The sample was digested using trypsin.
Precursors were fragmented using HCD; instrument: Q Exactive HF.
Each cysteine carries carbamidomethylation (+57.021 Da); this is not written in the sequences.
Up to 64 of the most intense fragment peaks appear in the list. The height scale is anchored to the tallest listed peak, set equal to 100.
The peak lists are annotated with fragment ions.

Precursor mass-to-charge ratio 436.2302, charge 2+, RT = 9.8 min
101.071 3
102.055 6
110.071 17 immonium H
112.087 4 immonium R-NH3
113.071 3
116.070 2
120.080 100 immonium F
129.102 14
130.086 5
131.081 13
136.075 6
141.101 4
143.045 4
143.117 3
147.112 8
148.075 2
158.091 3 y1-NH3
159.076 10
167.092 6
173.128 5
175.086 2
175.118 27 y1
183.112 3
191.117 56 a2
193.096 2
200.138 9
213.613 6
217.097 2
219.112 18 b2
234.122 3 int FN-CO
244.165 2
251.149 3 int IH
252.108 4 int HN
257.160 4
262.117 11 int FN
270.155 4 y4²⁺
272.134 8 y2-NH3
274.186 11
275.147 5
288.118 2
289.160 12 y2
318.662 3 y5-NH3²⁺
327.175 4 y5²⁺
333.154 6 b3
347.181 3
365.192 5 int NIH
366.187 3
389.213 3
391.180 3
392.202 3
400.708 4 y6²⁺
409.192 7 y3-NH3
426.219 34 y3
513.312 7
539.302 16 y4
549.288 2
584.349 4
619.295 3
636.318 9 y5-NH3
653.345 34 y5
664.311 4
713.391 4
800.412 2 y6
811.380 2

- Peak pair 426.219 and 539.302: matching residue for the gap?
  A gap of 113.083 fits leucine or isoleucine (L/I), residue mass 113.084.

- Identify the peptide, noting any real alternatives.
  AFNIHNR
Estimated probability: 99%

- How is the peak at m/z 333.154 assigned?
  You are looking at b3 at m/z 333.154, which corresponds to the first 3 residues (AFN), charge 1+.

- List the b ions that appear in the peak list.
  b2 and b3.